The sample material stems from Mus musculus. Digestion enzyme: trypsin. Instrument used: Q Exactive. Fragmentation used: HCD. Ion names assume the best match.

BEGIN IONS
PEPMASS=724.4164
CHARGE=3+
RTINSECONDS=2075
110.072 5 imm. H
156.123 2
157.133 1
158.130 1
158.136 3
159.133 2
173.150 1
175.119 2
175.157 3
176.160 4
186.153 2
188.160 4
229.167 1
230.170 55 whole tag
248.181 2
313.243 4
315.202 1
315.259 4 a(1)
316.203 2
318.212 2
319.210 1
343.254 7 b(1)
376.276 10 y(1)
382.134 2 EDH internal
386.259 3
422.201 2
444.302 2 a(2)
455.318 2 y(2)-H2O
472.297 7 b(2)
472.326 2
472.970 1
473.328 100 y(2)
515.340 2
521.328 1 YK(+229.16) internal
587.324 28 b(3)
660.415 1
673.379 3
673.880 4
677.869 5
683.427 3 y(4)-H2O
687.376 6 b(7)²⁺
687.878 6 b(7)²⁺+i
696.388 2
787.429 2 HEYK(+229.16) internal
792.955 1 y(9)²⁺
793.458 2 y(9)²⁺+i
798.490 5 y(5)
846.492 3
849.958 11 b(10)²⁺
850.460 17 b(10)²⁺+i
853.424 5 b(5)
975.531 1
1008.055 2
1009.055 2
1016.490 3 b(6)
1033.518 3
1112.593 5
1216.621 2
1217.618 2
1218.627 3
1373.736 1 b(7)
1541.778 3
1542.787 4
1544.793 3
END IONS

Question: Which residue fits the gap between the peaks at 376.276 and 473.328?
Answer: The two peaks differ by 97.052; this matches proline (P), residue mass 97.053.

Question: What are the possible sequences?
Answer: (+229.16)-LEDHEYK(+229.16)PLDPK(+229.16)
Estimated confidence: confident

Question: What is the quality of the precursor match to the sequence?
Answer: The m/z calculates to 724.4154, so the error is +1.4 ppm.